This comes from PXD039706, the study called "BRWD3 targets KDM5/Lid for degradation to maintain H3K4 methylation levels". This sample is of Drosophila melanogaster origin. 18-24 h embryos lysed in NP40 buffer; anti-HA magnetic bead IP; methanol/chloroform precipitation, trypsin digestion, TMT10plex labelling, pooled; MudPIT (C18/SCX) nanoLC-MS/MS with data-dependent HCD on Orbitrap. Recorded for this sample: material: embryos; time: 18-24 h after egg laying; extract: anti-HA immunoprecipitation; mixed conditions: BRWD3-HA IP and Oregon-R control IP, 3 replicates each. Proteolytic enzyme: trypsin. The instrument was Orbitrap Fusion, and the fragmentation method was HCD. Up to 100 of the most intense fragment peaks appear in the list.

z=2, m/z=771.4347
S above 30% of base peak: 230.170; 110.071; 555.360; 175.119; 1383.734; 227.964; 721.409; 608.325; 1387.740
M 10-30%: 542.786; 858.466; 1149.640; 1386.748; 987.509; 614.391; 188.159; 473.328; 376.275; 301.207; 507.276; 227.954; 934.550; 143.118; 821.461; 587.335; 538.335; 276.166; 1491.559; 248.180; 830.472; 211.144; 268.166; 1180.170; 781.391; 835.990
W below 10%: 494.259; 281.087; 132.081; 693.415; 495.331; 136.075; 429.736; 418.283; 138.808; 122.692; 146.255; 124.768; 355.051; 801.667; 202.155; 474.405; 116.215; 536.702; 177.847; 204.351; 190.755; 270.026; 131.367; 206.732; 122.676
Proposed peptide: [+229.1629]-YNTLHEPLGIR (confidence 99%)
Elemental formula: C67[13C]4H113N18[15N]O19
Theoretical neutral mass: 1540.8565 Da
Precursor mass error: -1.0 ppm
Bond coverage: 8 of 10
Protein match: Karst, isoform E (kst, A8JNJ6)
Protein positions: 3022-3032
Protein's organism: Drosophila melanogaster
Observed mass: 1540.855 Da
What each peak is: 175.119 y1 +R, 555.360 y5, 821.461 y7 +HE, 934.550 y8 +L, 1149.640 y10 +NT, 507.276 b2 +[+229.1629]-YN, 608.325 b3 +T, 721.409 b4 +L, 858.466 b5 +H, 429.736 b5^2, 987.509 b6 +E, 494.259 b6^2, 542.786 b7^2 +P, 538.335 y5-NH3, 693.415 a4, 830.472 a5, 268.166 int PLG, 110.071 imm(H), 136.075 imm(Y), 230.170 tag ion